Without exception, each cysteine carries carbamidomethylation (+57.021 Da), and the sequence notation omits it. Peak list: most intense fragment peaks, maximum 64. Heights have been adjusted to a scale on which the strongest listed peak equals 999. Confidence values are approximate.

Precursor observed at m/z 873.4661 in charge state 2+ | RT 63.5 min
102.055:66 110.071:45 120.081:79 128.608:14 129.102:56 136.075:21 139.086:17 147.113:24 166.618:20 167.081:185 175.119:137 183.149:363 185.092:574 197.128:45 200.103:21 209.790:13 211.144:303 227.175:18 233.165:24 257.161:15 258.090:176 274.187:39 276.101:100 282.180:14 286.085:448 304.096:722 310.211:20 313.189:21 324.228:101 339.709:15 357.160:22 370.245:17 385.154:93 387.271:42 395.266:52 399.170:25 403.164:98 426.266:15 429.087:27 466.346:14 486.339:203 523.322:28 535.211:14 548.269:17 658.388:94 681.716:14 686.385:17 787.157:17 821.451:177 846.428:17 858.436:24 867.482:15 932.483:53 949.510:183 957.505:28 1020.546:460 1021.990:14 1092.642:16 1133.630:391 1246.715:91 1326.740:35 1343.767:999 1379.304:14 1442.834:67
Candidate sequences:
1) (carb)-EMVPIIAQYGDVLVR - almost certain
Bonds covered: 12 of 14
Measured neutral mass: 1744.918 Da
Peak labels:
102.055,E immonium
136.075,Y immonium
175.119,y1
183.149,int. PI-CO
197.128,int. VP
200.103,int. AQ
211.144,int. PI
227.175,int. II
257.161,y2-NH3
274.187,y2
276.101,a2
286.085,b2-H2O
304.096,b2
310.211,int. VPI
313.189,int. IAQ
324.228,int. PII
370.245,y3-NH3
385.154,b3-H2O
387.271,y3
395.266,int. PIIA
403.164,b3
486.339,y4
523.322,int. PIIAQ
658.388,y6
686.385,int. PIIAQY
821.451,y7
932.483,y8-NH3
949.510,y8
1020.546,y9
1133.630,y10
1246.715,y11
1326.740,y12-NH3
1343.767,y12
1442.834,y13

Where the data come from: The sample material stems from Homo sapiens. The sample: clinical group: histologically normal; time: fetal; material: liver; extract: SDS-PAGE gel protein fractionation; method: gel fractionation, LTQ Orbitrap Velos; fraction: 23. Peptides were produced with trypsin as the protease. MS/MS fragmentation: HCD.